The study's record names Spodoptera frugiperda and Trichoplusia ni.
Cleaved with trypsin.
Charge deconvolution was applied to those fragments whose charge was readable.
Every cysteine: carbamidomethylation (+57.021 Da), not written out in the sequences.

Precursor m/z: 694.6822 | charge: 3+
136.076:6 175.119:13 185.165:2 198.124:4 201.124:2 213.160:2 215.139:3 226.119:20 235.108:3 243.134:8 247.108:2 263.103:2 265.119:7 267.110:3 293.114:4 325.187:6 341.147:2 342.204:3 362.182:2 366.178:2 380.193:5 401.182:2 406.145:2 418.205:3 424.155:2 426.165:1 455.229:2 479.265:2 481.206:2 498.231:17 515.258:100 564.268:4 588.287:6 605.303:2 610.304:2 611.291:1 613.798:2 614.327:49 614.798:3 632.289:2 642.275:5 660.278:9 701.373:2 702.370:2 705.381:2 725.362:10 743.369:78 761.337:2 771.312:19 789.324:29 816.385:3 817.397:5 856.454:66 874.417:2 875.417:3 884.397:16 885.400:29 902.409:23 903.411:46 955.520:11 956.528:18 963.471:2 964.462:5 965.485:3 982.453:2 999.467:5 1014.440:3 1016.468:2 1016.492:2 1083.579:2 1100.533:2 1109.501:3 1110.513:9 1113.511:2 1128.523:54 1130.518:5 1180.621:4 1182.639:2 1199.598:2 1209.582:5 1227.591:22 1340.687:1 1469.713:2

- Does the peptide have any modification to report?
  Nope.

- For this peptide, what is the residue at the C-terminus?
  Arginine, symbol R.

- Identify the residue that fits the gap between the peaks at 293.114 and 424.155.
  That is a gap of 131.041, so it matches methionine (M) (residue mass 131.040).

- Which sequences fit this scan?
  EYMVHELPQVLEVPQDR
Est. probability: 0.99
Alternatives: none

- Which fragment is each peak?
  * 515.258 = y4
* 743.369 = y6
* 856.454 = y7
* 614.327 = y5
* 789.324 = b6
* 902.409 = b7
* 226.119 = internal PQ
* 771.312 = b6-18
* 498.231 = y4-17
* 884.397 = b7-18
* 175.119 = y1
* 955.520 = y8
* 725.362 = y6-18
* 660.278 = b5
* 243.134 = internal EL
* 265.119 = a2
* 136.076 = imm Y
* 325.187 = internal PQV
* 999.467 = b8
* 380.193 = internal HEL
* 642.275 = b5-18
* 198.124 = internal PQ-28
* 564.268 = b9(2+)
* 293.114 = b2
* 418.205 = y3
* 1109.501 = b9-18
* 267.110 = internal HE
* 215.139 = internal EL-28
* 342.204 = internal VLE
* 613.798 = b10(2+)
* 185.165 = internal VL-28
* 341.147 = internal PQD
* 874.417 = a7
* 213.160 = internal VL
* 632.289 = a5
* 1083.579 = y9
* 362.182 = internal HEL-18
* 366.178 = internal VHE
* 401.182 = y3-17
* 424.155 = b3
* 406.145 = b3-18
* 479.265 = internal VHEL